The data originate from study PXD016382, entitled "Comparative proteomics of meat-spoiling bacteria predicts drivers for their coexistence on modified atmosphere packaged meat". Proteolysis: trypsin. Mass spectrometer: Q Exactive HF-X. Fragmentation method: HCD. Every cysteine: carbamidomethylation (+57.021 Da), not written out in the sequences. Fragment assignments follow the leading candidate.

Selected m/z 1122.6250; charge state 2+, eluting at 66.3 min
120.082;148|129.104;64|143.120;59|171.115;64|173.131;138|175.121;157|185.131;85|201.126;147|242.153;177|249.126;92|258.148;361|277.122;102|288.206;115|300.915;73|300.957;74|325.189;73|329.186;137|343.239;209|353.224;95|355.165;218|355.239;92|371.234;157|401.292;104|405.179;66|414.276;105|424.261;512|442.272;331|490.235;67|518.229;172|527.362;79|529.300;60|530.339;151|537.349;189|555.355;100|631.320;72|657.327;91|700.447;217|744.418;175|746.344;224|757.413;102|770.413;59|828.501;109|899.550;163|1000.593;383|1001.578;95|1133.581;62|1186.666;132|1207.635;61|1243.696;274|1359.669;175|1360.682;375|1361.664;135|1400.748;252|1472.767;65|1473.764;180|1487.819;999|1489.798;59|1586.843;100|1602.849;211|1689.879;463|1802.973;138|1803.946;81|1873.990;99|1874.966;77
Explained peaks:
m/z 175.121: y1
m/z 288.206: y2
m/z 401.292: y3
m/z 530.339: y4
m/z 700.447: y6
m/z 828.501: y7
m/z 899.550: y8
m/z 1000.593: y9
m/z 1186.666: y10
m/z 1243.696: y11
m/z 1487.819: y13
m/z 744.418: y13(2+)
m/z 1602.849: y14
m/z 1689.879: y15
m/z 1802.973: y16
m/z 1873.990: y17
m/z 201.126: b2
m/z 258.148: b3
m/z 371.234: b4
m/z 442.272: b5
m/z 555.355: b6
m/z 757.413: b8
m/z 353.224: b4-H2O
m/z 424.261: b5-H2O
m/z 537.349: b6-H2O
m/z 173.131: a2
m/z 343.239: a4
m/z 414.276: a5
m/z 527.362: a6
m/z 143.120: GI-CO internal
m/z 171.115: GI internal
m/z 185.131: IA internal
m/z 242.153: GIA internal
m/z 355.239: GIAI internal
m/z 120.082: imm(F)
Best candidate: TVGIAISDPFGWTAQGIEIIR, 99%
Modifications: none; Chemical formula: C103H162N26O30; Calculated mass: 2243.1950 Da; Observed mass: 2243.235 Da